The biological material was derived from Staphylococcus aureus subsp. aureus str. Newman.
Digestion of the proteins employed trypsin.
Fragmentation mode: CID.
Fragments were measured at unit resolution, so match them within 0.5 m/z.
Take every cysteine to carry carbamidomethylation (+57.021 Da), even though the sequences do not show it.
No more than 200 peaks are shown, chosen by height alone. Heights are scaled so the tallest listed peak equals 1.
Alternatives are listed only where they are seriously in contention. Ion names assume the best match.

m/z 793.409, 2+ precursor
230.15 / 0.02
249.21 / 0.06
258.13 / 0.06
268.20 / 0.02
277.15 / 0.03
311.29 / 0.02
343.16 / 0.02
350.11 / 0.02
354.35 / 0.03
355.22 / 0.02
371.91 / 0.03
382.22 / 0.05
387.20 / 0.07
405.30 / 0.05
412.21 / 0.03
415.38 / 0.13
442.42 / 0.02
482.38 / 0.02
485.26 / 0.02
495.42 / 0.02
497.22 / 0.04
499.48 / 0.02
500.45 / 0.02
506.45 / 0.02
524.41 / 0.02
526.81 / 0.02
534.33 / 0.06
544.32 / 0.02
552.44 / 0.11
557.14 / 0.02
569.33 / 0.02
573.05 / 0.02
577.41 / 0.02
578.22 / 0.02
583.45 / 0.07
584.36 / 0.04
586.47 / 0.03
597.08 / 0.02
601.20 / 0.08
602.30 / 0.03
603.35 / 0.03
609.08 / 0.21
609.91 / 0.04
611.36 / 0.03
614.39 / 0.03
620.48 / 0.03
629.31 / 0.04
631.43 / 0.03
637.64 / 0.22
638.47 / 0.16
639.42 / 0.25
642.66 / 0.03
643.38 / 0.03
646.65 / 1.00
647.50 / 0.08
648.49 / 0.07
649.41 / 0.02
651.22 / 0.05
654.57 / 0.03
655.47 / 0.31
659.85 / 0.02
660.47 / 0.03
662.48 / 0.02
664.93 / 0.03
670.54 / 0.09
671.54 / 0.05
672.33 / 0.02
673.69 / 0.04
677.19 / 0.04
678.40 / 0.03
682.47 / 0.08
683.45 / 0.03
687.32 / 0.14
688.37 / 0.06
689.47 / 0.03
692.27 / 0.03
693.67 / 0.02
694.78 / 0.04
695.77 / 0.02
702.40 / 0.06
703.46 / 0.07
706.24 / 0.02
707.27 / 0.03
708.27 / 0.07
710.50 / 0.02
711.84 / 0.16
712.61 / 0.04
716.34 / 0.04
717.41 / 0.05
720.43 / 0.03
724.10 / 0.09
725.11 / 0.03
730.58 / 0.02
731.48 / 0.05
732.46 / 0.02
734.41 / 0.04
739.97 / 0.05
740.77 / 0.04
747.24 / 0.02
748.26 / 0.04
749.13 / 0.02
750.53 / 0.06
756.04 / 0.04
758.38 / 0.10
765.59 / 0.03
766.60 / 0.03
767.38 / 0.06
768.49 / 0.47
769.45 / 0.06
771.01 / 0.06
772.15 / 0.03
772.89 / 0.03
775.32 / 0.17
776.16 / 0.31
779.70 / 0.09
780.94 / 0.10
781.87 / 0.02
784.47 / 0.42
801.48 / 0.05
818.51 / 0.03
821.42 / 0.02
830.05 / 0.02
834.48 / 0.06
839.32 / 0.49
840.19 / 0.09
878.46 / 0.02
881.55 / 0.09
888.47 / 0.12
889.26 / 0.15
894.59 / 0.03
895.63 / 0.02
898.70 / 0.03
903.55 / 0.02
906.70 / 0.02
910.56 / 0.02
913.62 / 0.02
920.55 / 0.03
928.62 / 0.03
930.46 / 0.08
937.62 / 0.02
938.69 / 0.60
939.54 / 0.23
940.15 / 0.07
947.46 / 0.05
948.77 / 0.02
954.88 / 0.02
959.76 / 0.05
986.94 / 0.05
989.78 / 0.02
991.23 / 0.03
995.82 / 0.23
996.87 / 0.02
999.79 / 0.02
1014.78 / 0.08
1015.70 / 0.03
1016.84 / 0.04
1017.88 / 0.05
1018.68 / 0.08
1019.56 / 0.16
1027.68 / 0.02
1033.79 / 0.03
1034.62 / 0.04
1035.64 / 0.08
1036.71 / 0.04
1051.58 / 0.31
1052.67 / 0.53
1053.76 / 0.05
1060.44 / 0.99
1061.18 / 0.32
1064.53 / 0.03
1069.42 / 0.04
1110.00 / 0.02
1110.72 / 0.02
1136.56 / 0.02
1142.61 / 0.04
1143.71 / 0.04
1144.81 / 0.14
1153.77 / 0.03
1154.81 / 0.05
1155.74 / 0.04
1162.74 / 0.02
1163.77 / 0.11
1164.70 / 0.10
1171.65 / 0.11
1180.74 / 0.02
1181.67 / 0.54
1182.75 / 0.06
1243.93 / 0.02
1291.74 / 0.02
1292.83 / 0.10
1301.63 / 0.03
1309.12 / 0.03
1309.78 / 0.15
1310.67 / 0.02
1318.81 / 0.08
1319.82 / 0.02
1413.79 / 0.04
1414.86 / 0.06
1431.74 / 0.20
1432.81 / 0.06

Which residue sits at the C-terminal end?
K = lysine.

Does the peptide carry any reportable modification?
Yes, list a heavy SILAC label on K13.

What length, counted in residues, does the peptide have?
13 amino acid residues.

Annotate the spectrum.
646.65 -> y11-H2O^2+ | 938.69 -> y8 | 1181.67 -> y10 | 1052.67 -> y9 | 768.49 -> y6 | 784.47 -> prec-H2O^2+ | 655.47 -> y11^2+ | 639.42 -> y5 | 939.54 -> y8 iso1 | 1431.74 -> b12 | 1309.78 -> y11 | 687.32 -> b6-H2O | 415.38 -> y3 | 552.44 -> y4 | 1171.65 -> b10 | 881.55 -> y7 | 930.46 -> b8-NH3 | 1035.64 -> y9-NH3 | 534.33 -> b4 | 249.21 -> a2 | 769.45 -> y6 iso1 | 1182.75 -> y10 iso1 | 1432.81 -> b12 iso1 | 801.48 -> b7-NH3 | 947.46 -> b8 | 405.30 -> b3 | 1053.76 -> y9 iso1 | 1413.79 -> b12-H2O | 1036.71 -> y9-NH3 iso1 | 631.43 -> b5-NH3 | 1301.63 -> b11-NH3 | 920.55 -> y8-H2O | 277.15 -> b2 | 818.51 -> b7 | 1310.67 -> y11 iso1 | 1291.74 -> y11-H2O | 268.20 -> y2

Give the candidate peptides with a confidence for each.
YLQENGIESHFIK(+8) 99%

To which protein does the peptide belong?
Phosphoribosylaminoimidazole-succinocarboxamide synthase (purC, A6QFS5), residues 57 to 69.

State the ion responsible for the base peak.
Ion y11-H2O^2+ is the peak at m/z 646.65: the last 11 residues (QENGIESHFIK), charge 2+ after loss of water.

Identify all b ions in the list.
b2, b3, b4, b7, b8, b10 and b12.